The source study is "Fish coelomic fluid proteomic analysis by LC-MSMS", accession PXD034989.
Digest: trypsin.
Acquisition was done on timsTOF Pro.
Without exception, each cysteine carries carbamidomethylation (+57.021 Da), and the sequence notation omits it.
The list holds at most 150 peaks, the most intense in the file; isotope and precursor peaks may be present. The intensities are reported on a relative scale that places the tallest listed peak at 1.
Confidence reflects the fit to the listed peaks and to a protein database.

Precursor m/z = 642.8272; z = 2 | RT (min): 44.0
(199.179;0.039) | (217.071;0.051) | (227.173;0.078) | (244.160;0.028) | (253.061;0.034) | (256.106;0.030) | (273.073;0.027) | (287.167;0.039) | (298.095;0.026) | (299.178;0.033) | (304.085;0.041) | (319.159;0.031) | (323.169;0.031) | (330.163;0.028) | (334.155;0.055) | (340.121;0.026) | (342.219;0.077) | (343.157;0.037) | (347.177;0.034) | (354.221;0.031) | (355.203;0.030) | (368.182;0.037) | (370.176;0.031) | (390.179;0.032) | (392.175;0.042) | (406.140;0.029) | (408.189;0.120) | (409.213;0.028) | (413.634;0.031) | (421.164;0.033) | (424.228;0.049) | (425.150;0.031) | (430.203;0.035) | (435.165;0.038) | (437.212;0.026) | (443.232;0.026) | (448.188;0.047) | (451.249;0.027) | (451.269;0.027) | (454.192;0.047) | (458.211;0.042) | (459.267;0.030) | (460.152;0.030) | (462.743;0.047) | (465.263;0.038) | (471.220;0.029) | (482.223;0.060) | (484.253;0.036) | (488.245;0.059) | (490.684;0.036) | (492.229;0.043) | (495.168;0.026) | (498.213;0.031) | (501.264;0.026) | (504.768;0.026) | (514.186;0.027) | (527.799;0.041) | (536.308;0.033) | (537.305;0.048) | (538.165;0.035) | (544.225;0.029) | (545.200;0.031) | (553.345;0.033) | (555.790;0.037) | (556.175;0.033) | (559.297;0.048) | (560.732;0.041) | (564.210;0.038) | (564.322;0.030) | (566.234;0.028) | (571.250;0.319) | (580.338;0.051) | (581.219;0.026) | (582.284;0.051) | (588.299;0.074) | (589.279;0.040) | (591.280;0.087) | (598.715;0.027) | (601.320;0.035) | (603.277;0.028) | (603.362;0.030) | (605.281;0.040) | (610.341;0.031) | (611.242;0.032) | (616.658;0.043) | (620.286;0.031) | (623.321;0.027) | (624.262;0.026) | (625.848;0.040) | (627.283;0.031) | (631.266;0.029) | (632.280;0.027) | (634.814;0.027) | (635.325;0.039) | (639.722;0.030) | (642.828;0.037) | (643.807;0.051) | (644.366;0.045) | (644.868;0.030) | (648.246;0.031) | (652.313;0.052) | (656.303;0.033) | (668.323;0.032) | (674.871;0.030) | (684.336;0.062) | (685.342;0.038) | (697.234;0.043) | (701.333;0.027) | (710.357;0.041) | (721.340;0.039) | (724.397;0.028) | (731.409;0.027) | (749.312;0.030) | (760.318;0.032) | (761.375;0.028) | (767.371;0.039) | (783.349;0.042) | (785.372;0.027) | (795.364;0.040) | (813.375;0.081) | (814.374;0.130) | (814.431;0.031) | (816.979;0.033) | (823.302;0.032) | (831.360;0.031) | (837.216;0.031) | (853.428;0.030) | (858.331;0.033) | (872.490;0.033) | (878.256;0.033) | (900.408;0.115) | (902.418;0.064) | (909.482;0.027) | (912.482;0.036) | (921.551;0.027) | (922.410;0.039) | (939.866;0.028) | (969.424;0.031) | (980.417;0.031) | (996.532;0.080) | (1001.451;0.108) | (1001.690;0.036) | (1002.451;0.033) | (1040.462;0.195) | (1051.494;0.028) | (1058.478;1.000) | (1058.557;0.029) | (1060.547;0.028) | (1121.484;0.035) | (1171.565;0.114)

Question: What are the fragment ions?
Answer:
| m/z | ion |
|---|---|
| 408.189 | y3 |
| 571.250 | y4 |
| 684.336 | y5 |
| 813.375 | y6 |
| 900.408 | y7 |
| 1001.451 | y8 |
| 1058.478 | y9 |
| 1171.565 | y10 |
| 227.173 | b2 |
| 601.320 | b6 |
| 390.179 | y3-H2O |
| 334.155 | y5-NH3²⁺ |
| 795.364 | y6-H2O |
| 492.229 | y8-H2O²⁺ |
| 1040.462 | y9-H2O |
| 199.179 | a2 |
| 642.828 | prec²⁺ |
| 330.163 | int SEL |
| 425.150 | int YCT |
| 685.342 | y5 iso1 |
| 1002.451 | y8 iso1 |

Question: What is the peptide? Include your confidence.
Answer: LIGTSELYCTK (very strong)

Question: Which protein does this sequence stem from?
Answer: Regulator of complement activation group 2 protein 1 (TRC1, A0A650FJB3, Oncorhynchus mykiss), residues 570 to 580; number of other genes with the same peptide: 3.

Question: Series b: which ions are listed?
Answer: b2 and b6.

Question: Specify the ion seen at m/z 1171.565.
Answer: The ion at m/z 1171.565 is y10, corresponding to the last 10 residues (IGTSELYCTK), charge 1+.

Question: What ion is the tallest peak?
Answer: m/z 1058.478 is labelled y9, which refers to the last 9 residues (GTSELYCTK), charge 1+.